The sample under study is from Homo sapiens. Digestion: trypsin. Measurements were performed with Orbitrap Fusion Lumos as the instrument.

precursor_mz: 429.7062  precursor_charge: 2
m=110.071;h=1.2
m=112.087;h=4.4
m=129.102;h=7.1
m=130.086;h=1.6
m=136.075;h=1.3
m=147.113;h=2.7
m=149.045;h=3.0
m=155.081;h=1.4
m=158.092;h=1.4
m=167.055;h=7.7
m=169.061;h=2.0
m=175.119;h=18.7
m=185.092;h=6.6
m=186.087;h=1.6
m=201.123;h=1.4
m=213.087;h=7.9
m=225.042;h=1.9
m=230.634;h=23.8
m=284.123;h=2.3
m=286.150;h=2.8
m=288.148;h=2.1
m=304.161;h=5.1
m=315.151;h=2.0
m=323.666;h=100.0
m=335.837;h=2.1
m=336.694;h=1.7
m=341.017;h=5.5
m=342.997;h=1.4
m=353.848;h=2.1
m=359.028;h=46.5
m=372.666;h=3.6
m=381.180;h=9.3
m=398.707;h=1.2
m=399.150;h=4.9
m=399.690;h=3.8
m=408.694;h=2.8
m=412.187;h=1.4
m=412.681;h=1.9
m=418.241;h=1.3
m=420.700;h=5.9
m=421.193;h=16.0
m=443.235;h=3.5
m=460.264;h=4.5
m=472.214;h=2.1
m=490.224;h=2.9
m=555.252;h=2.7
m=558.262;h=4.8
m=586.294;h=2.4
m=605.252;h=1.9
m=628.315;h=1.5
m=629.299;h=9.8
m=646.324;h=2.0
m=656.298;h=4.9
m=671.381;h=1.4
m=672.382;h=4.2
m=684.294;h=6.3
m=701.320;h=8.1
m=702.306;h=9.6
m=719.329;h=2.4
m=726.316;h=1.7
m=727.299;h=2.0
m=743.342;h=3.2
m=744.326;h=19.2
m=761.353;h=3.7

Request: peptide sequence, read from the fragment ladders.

The precursor is at m/z 429.7062, its charge is 2+, and its neutral mass is 857.398 Da.

With water plus a proton (19.018) as the starting point, the y ladder from the C-terminus reads:
y1 175.119: +156.101 = R
y2 304.161: +129.042 = E
y3 460.264: +156.103 = R
y? 646.324: +186.060 = a gap consistent with W, or A + D, or E + G
y? 761.353: +115.029 = D
Step from the last y ion to MH+: 97.05 = P

b series read N-terminus first; origin at a proton (1.007):
b2 213.087: +212.080 = a gap consistent with D + P
b3 284.123: +71.036 = A
b4 399.150: +115.027 = D
b5 555.252: +156.102 = R
b6 684.294: +129.042 = E
From the end of the b ladder to the whole peptide (MH+, less water): 156.10 = R

The peptide comes out as PDADRER, calculated mass 857.399 Da.

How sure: near certain, 99%
What each peak is:
* 112.087 = immonium R-17
* 158.092 = y1-17
* 175.119 = y1
* 185.092 = a2
* 213.087 = b2
* 284.123 = b3
* 286.150 = y2-18
* 288.148 = y4(2+)
* 304.161 = y2
* 315.151 = y5-17(2+)
* 323.666 = y5(2+)
* 372.666 = y6-17(2+)
* 381.180 = y6(2+)
* 399.150 = b4
* 420.700 = precursor-18(2+)
* 421.193 = precursor-17(2+)
* 443.235 = y3-17
* 460.264 = y3
* 472.214 = int ADRE
* 555.252 = b5
* 558.262 = y4-17
* 628.315 = y5-18
* 629.299 = y5-17
* 646.324 = y5
* 656.298 = a6
* 684.294 = b6
* 743.342 = y6-18
* 744.326 = y6-17
* 761.353 = y6